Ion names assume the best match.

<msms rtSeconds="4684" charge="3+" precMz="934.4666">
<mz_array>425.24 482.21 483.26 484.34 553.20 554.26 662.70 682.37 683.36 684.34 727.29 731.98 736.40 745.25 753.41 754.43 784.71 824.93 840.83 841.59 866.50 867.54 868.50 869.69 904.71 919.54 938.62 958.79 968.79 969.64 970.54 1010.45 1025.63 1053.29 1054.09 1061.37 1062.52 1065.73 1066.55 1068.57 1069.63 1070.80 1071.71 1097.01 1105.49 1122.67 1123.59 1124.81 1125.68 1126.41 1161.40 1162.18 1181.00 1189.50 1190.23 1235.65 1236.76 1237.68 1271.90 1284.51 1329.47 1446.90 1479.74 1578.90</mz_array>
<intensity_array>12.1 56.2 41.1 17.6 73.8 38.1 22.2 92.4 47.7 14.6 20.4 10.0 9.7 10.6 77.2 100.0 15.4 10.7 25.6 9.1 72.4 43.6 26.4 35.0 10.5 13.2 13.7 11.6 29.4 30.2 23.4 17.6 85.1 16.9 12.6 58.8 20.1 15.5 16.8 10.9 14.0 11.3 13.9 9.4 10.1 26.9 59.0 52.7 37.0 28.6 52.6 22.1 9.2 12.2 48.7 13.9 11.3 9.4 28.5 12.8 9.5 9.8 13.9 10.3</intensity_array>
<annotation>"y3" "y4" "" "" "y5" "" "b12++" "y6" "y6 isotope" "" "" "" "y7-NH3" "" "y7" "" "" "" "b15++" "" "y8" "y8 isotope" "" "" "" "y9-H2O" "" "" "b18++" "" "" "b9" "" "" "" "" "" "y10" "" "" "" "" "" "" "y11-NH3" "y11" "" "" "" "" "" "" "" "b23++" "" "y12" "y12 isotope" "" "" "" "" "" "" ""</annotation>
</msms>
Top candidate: M(+15.99)NVNHLDAVTLVQDLGQALAEAGYDK (prob. 90%)
Mods: oxidation on M1; Calculated monoisotopic mass: 2800.3702 Da; From protein: Triosephosphate isomerase (tpiA, U1GGV1); Observed mass: 2800.378 Da; Residues the ladder does not order: M1-V9, T10-V12, Q13-D14, Q17-A18, Y24-K26

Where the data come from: Material from Cutibacterium granulosum DSM 20700 was analysed. The protein sample was treated with trypsin for digestion. Mass spectrometer Orbitrap Fusion Lumos, fragmentation CID. Fragment masses are of low resolution, good to about 0.5 m/z.